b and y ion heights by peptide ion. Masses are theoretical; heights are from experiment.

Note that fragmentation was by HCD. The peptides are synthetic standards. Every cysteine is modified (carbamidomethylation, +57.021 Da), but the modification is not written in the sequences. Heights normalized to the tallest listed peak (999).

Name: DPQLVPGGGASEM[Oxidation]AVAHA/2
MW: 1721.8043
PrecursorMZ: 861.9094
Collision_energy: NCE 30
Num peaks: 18
213.087 30 b2+
227.114 30 y2+
298.151 30 y3+
341.146 509 b3+
397.219 10 y4+
454.230 999 b4+
468.257 20 y5+
553.298 529 b5+
585.764 100 y13++
615.292 30 y6+
635.298 30 y14++
831.367 30 y8+
959.425 10 y10+
1016.447 20 y11+
1073.468 50 y12+
1170.521 999 y13+
1269.589 90 y14+
1382.673 20 y15+

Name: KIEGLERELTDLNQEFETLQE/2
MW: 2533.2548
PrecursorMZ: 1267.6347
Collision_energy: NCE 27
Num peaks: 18
276.119 375 y2+
371.229 125 b3+
389.203 125 y3+
490.251 125 y4+
619.293 125 y5+
670.377 62 b6+
766.362 187 y6+
820.436 62 b14++
884.957 250 b15++
958.492 250 b16++
1023.013 687 b17++
1068.605 187 b9+
1073.537 749 b18++
1130.079 999 b19++
1169.652 125 b10+
1194.108 874 b20++
1250.590 125 y10+
1284.679 250 b11+

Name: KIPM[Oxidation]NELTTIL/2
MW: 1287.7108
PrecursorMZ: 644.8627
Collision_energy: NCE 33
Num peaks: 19
132.102 500 y1+
242.186 681 b2+
245.186 999 y2+
339.239 23 b3+
346.234 45 y3+
365.184 818 b6++
421.726 295 b7++
472.250 182 b8++
486.274 114 b4+
522.773 114 b9++
579.315 68 b10++
600.317 68 b5+
689.408 23 y6+
729.360 750 b6+
842.444 454 b7+
943.492 272 b8+
1044.539 863 b9+
1047.539 68 y9+
1157.623 91 b10+

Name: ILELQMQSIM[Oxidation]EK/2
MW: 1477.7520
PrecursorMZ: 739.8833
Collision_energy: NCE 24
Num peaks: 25
147.113 60 y1+
227.175 759 b2+
276.155 110 y2+
356.218 889 b3+
423.191 360 y3+
469.302 270 b4+
505.736 70 y8++
536.275 160 y4+
562.278 150 y9++
597.361 260 b5+
623.307 559 y5+
626.799 220 y10++
683.341 200 y11++
728.401 190 b6+
751.365 529 y6+
856.460 130 b7+
882.406 999 y7+
943.492 50 b8+
1010.465 819 y8+
1056.576 40 b9+
1123.549 599 y9+
1203.611 30 b10+
1252.591 629 y10+
1332.654 20 b11+
1365.675 50 y11+

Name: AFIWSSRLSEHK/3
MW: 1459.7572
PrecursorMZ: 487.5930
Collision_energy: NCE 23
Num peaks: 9
219.113 210 b2+
284.172 20 y2+
332.197 50 b3+
428.735 20 y7++
472.251 130 y8++
565.291 689 y9++
613.330 50 y5+
621.833 999 y10++
695.367 70 y11++

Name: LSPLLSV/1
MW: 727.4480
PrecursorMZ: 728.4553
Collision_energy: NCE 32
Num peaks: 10
201.123 240 b2+
205.118 100 y2+
298.176 539 b3+
318.202 190 y3+
411.260 999 b4+
431.286 30 y4+
524.344 280 b5+
528.339 949 y5+
611.376 70 b6+
615.371 50 y6+

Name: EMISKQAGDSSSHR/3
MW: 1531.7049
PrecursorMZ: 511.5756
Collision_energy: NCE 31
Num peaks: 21
175.119 210 y1+
200.109 50 y3++
243.625 40 y4++
261.090 200 b2+
287.141 310 y5++
312.178 40 y2+
344.654 60 y6++
373.165 50 y7++
399.210 290 y3+
408.683 50 y8++
472.713 40 y9++
486.242 300 y4+
536.760 260 y10++
573.274 480 y5+
580.276 999 y11++
636.818 679 y12++
688.301 230 y6+
702.338 120 y13++
745.322 440 y7+
816.359 350 y8+
944.418 230 y9+

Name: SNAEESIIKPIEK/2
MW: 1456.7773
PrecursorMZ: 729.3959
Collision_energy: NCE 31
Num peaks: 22
147.113 250 y1+
202.082 609 b2+
273.119 480 b3+
276.155 180 y2+
402.162 200 b4+
486.292 999 y4+
531.205 90 b5+
593.340 140 y10++
614.387 480 y5+
618.237 70 b6+
628.858 330 y11++
685.880 110 y12++
727.471 420 y6+
731.321 70 b7+
840.555 230 y7+
844.405 60 b8+
927.587 549 y8+
1056.630 410 y9+
1182.636 50 b11+
1185.672 300 y10+
1256.710 210 y11+
1311.679 80 b12+

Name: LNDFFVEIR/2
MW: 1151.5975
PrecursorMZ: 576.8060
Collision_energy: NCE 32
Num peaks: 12
175.119 160 y1+
228.134 360 b2+
288.203 370 y2+
343.161 410 b3+
417.246 280 y3+
463.243 10 y7++
490.230 30 b4+
516.314 549 y4+
663.382 999 y5+
810.451 529 y6+
925.478 899 y7+
1039.521 350 y8+

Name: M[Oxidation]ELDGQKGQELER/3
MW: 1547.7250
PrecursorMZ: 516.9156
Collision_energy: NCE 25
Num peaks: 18
175.119 130 y1+
277.085 220 b2+
304.162 40 y2+
390.169 130 b3+
417.246 70 y3+
430.235 80 y7++
438.200 10 b8++
494.265 40 y8++
505.196 40 b4+
522.775 370 y9++
546.288 110 y4+
580.289 779 y10++
636.831 999 y11++
674.347 40 y5+
701.352 180 y12++
731.368 190 y6+
859.463 30 y7+
875.393 20 b8+

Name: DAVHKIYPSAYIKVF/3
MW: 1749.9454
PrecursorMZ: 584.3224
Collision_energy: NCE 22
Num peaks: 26
166.086 999 y1+
187.071 125 b2+
265.155 146 y2+
286.140 83 b3+
335.202 42 y5++
393.250 62 y3+
414.224 270 b7++
423.199 42 b4+
462.763 812 y8++
506.267 187 b9++
506.334 83 y4+
541.785 291 b10++
544.295 166 y9++
551.294 62 b5+
623.317 146 b11++
664.378 104 b6+
664.884 83 y11++
669.397 187 y5+
679.859 125 b12++
733.414 354 y12++
740.434 146 y6+
743.906 146 b13++
782.948 104 y13++
793.440 187 b14++
827.441 416 b7+
924.519 187 y8+